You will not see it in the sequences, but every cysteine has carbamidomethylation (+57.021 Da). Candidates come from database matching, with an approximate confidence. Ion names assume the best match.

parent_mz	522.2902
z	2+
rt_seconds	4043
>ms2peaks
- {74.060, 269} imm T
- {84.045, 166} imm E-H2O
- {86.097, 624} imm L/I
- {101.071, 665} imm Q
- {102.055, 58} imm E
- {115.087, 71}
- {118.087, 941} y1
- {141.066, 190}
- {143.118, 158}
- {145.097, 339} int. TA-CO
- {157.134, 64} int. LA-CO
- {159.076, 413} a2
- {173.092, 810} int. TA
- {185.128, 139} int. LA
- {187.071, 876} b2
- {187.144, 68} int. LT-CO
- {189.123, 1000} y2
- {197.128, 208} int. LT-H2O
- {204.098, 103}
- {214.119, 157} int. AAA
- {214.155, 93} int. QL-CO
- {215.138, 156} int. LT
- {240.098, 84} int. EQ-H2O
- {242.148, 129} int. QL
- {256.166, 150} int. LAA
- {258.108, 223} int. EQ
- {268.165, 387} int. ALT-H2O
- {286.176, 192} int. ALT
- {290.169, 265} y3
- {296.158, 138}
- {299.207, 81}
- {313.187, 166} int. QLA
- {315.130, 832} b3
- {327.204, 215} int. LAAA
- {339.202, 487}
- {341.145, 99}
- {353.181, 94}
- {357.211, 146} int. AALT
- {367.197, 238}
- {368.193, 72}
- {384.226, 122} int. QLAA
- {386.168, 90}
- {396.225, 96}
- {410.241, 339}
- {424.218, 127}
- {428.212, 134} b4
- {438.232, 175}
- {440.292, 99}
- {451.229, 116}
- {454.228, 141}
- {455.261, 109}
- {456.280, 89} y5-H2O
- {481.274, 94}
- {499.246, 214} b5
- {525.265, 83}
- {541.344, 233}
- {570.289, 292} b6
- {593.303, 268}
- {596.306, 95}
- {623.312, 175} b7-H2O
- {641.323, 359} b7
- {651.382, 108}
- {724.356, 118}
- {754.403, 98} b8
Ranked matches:
- GEQLAAALTAV [99%]
Theoretical neutral mass: 1042.5659 Da; From protein: Exosome complex component N-terminal domain-containing protein (SMACR_06183, A0A8S8ZRE4); Taxon: Sordaria macrospora; Neutral mass: 1042.566 Da; Residues whose order the peaks leave open: G1-E2

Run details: The sample is from Sordaria macrospora. The sample: strain: R19027 (wild type); genotype: wild type; genome: PRJNA391581; material: mycelium; time: 7 days; medium: BMM liquid medium; method: trypsin digestion, pH 8. The peptides result from digestion with trypsin.